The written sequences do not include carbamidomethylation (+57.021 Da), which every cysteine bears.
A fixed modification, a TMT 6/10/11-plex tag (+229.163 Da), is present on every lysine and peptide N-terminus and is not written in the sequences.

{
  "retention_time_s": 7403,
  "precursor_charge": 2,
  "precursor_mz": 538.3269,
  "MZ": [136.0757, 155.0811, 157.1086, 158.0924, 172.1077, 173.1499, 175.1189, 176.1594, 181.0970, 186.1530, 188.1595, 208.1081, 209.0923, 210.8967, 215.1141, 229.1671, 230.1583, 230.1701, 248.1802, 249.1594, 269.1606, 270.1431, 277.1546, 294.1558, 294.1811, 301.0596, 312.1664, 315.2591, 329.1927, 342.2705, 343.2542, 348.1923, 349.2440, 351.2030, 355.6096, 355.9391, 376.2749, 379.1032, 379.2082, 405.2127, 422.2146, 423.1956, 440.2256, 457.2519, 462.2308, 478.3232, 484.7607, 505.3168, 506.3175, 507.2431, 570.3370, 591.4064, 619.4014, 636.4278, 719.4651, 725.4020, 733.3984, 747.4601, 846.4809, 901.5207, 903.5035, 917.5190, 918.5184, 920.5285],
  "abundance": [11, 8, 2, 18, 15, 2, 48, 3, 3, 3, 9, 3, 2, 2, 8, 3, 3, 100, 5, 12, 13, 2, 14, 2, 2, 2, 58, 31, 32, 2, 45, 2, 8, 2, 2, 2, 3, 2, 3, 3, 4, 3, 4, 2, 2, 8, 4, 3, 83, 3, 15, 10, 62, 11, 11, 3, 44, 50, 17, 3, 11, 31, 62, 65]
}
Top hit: IYLQPGR
Certainty: 0.98
Mods: only the fixed ones
Chemical formula: C47[13C]4H83N12[15N]O12
Calculated mass: 1074.6389 Da
Bonds covered: 5 of 6
Measured neutral mass: 1074.639 Da
Order not fixed by the main ion series: P5-G6
Peak annotations: immonium Y = 136.0757; internal PG = 155.0811; y_1-H2O = 157.1086; y_1-NH3 = 158.0924; y_1 = 175.1189; y_2-NH3 = 215.1141; tag ion = 230.1701; y_5-NH3++ = 277.1546; y_3-NH3 = 312.1664; a_1 = 315.2591; y_3 = 329.1927; b_1 = 343.2542; internal YLQ = 405.2127; y_4-NH3 = 440.2256; y_4 = 457.2519; a_2 = 478.3232; b_2 = 506.3175; y_5 = 570.3370; a_3 = 591.4064; b_3 = 619.4014; a_4 = 719.4651; y_6 = 733.3984; b_4 = 747.4601

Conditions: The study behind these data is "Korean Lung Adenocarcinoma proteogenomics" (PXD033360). Sample: Homo sapiens. Recorded for this sample: material: lung tissue; clinical group: never-smoker lung adenocarcinoma without EGFR or ALK alteration; extract: tryptic peptides, high-pH reversed-phase fraction, global proteome; fraction: 17. Digested with trypsin. Instrument: Q Exactive; fragmentation: HCD.